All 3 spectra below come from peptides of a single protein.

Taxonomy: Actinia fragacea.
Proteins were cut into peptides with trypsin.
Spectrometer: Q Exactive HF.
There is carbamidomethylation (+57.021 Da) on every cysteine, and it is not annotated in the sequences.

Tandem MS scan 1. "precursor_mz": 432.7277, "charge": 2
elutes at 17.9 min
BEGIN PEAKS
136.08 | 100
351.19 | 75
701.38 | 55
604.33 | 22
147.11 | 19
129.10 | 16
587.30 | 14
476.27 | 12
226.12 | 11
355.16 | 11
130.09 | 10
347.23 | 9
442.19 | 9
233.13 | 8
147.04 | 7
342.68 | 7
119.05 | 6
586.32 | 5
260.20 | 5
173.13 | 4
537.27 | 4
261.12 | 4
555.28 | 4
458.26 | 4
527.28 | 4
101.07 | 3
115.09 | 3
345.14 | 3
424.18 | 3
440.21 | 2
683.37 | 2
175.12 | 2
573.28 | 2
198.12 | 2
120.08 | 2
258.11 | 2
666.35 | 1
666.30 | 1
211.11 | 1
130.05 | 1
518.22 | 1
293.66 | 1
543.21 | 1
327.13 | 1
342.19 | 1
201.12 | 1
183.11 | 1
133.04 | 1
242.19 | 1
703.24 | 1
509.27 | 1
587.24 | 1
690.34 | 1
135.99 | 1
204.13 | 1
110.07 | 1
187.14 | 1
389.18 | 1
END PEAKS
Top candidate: YPQESLK 0.99
Annotation:
BEGIN PEAKS
136.08 | 100 "imm(Y)"
351.19 | 75 "y6++"
701.38 | 55 "y6"
604.33 | 22 "y5"
147.11 | 19 "y1"
129.10 | 16 "y1-H2O"
587.30 | 14 "y5-NH3"
476.27 | 12 "y4"
226.12 | 11 "int(PQ)"
355.16 | 11 "int(PQE)"
130.09 | 10 "y1-NH3"
347.23 | 9 "y3"
442.19 | 9 "int(PQES)"
233.13 | 8 "a2"
147.04 | 7 "?"
342.68 | 7 "y6-NH3++"
119.05 | 6 "?"
586.32 | 5 "y5-H2O"
260.20 | 5 "y2"
173.13 | 4 "int(SL-CO)"
537.27 | 4 "?"
261.12 | 4 "b2"
555.28 | 4 "int(PQESL)"
458.26 | 4 "y4-H2O"
527.28 | 4 "?"
101.07 | 3 "imm(Q)"
115.09 | 3 "?"
345.14 | 3 "int(QES)"
424.18 | 3 "?"
440.21 | 2 "?"
683.37 | 2 "y6-H2O"
175.12 | 2 "?"
573.28 | 2 "?"
198.12 | 2 "int(PQ-CO)"
120.08 | 2 "?"
258.11 | 2 "int(QE)"
666.35 | 1 "?"
666.30 | 1 "?"
211.11 | 1 "?"
130.05 | 1 "?"
518.22 | 1 "b4"
293.66 | 1 "y5-H2O++"
543.21 | 1 "?"
327.13 | 1 "int(QES-H2O)"
342.19 | 1 "y6-H2O++"
201.12 | 1 "int(SL)"
183.11 | 1 "int(SL-H2O)"
133.04 | 1 "?"
242.19 | 1 "y2-H2O"
703.24 | 1 "?"
509.27 | 1 "?"
587.24 | 1 "b5-H2O"
690.34 | 1 "?"
135.99 | 1 "?"
204.13 | 1 "?"
110.07 | 1 "?"
187.14 | 1 "?"
389.18 | 1 "b3"
END PEAKS

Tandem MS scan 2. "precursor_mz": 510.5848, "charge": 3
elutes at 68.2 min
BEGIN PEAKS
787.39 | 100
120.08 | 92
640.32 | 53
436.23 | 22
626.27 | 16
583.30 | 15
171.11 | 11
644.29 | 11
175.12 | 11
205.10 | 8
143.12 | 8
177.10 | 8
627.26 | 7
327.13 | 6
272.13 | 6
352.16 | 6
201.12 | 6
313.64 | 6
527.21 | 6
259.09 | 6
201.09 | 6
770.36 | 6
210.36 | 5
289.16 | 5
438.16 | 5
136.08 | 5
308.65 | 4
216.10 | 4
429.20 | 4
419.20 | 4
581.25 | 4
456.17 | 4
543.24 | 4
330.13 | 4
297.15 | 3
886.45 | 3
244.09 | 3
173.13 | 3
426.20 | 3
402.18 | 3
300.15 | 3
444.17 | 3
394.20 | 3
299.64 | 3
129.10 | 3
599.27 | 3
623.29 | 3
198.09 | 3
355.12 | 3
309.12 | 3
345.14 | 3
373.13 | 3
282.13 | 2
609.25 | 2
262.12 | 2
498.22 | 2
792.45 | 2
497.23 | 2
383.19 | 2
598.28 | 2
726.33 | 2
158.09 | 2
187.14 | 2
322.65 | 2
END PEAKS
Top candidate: VAEENTVFGFFNR 0.99
Annotation:
BEGIN PEAKS
787.39 | 100 "y6"
120.08 | 92 "imm(F)"
640.32 | 53 "y5"
436.23 | 22 "y3"
626.27 | 16 "b6-H2O"
583.30 | 15 "y4"
171.11 | 11 "b2"
644.29 | 11 "b6"
175.12 | 11 "y1"
205.10 | 8 "int(FG)"
143.12 | 8 "a2"
177.10 | 8 "int(FG-CO)"
627.26 | 7 "b6-NH3"
327.13 | 6 "int(ENT-H2O)"
272.13 | 6 "y2-NH3"
352.16 | 6 "int(FGF)"
201.12 | 6 "int(TV)"
313.64 | 6 "?"
527.21 | 6 "?"
259.09 | 6 "int(EE)"
201.09 | 6 "int(AE)"
770.36 | 6 "y6-NH3"
210.36 | 5 "?"
289.16 | 5 "y2"
438.16 | 5 "?"
136.08 | 5 "?"
308.65 | 4 "?"
216.10 | 4 "int(NT)"
429.20 | 4 "b4"
419.20 | 4 "y3-NH3"
581.25 | 4 "?"
456.17 | 4 "?"
543.24 | 4 "b5"
330.13 | 4 "int(AEE)"
297.15 | 3 "?"
886.45 | 3 "y7"
244.09 | 3 "int(EN)"
173.13 | 3 "int(TV-CO)"
426.20 | 3 "?"
402.18 | 3 "?"
300.15 | 3 "b3"
444.17 | 3 "int(AEEN)"
394.20 | 3 "y6++"
299.64 | 3 "?"
129.10 | 3 "?"
599.27 | 3 "?"
623.29 | 3 "y5-NH3"
198.09 | 3 "int(NT-H2O)"
355.12 | 3 "int(EEN-H2O)"
309.12 | 3 "?"
345.14 | 3 "int(ENT)"
373.13 | 3 "int(EEN)"
282.13 | 2 "?"
609.25 | 2 "?"
262.12 | 2 "int(FN)"
498.22 | 2 "?"
792.45 | 2 "?"
497.23 | 2 "?"
383.19 | 2 "?"
598.28 | 2 "?"
726.33 | 2 "b7-NH3"
158.09 | 2 "y1-NH3"
187.14 | 2 "?"
322.65 | 2 "?"
END PEAKS

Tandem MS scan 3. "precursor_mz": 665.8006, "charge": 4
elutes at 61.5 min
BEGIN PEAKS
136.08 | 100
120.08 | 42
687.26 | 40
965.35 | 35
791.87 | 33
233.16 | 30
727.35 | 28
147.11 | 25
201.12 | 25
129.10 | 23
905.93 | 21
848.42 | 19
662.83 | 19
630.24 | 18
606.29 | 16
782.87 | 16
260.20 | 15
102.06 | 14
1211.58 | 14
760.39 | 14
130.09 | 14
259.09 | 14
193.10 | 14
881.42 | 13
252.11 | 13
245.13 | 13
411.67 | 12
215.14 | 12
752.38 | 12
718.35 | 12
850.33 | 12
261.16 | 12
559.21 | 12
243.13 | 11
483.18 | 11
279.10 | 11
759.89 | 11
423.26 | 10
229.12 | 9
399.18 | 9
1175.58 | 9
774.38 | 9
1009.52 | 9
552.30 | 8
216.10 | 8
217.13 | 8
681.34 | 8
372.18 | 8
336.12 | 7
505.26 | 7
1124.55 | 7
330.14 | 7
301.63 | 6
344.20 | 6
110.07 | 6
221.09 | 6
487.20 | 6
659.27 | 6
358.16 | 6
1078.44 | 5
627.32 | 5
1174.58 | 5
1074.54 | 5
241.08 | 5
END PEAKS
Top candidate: GGHFCAGYDLEELSDKEAEEYLK 0.99
Annotation:
BEGIN PEAKS
136.08 | 100 "imm(Y)"
120.08 | 42 "imm(F)"
687.26 | 40 "b7"
965.35 | 35 "b9"
791.87 | 33 "y13++"
233.16 | 30 "?"
727.35 | 28 "y12++"
147.11 | 25 "y1"
201.12 | 25 "int(LS)"
129.10 | 23 "y1-H2O"
905.93 | 21 "y15++"
848.42 | 19 "y14++"
662.83 | 19 "y11++"
630.24 | 18 "b6"
606.29 | 16 "y10++"
782.87 | 16 "y13-H2O++"
260.20 | 15 "y2"
102.06 | 14 "imm(E)"
1211.58 | 14 "y10"
760.39 | 14 "?"
130.09 | 14 "y1-NH3"
259.09 | 14 "int(EE)"
193.10 | 14 "int(GY-CO)"
881.42 | 13 "y7"
252.11 | 13 "b3"
245.13 | 13 "?"
411.67 | 12 "?"
215.14 | 12 "int(LE-CO)"
752.38 | 12 "y6"
718.35 | 12 "y12-H2O++"
850.33 | 12 "b8"
261.16 | 12 "?"
559.21 | 12 "b5"
243.13 | 11 "int(LE)"
483.18 | 11 "b9++"
279.10 | 11 "int(YD)"
759.89 | 11 "?"
423.26 | 10 "y3"
229.12 | 9 "int(DL)"
399.18 | 9 "b4"
1175.58 | 9 "?"
774.38 | 9 "?"
1009.52 | 9 "y8"
552.30 | 8 "y4"
216.10 | 8 "?"
217.13 | 8 "?"
681.34 | 8 "y5"
372.18 | 8 "int(LEE)"
336.12 | 7 "int(GYD)"
505.26 | 7 "y8++"
1124.55 | 7 "y9"
330.14 | 7 "?"
301.63 | 6 "?"
344.20 | 6 "?"
110.07 | 6 "imm(H)"
221.09 | 6 "int(GY)"
487.20 | 6 "int(DLEE)"
659.27 | 6 "a7"
358.16 | 6 "int(DLE)"
1078.44 | 5 "b10"
627.32 | 5 "?"
1174.58 | 5 "?"
1074.54 | 5 "?"
241.08 | 5 "int(EE-H2O)"
END PEAKS

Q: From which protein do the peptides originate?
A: Uncharacterized protein LOC116295133 (LOC116295133, A0A6P8I1G1, Actinia tenebrosa).

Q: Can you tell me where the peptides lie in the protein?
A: GGHFCAGYDLEELSDKEAEEYLK (82-104), VAEENTVFGFFNR (150-162), YPQESLK (229-235).

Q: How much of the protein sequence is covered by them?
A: Covered: 43 of 294 residues = 15%.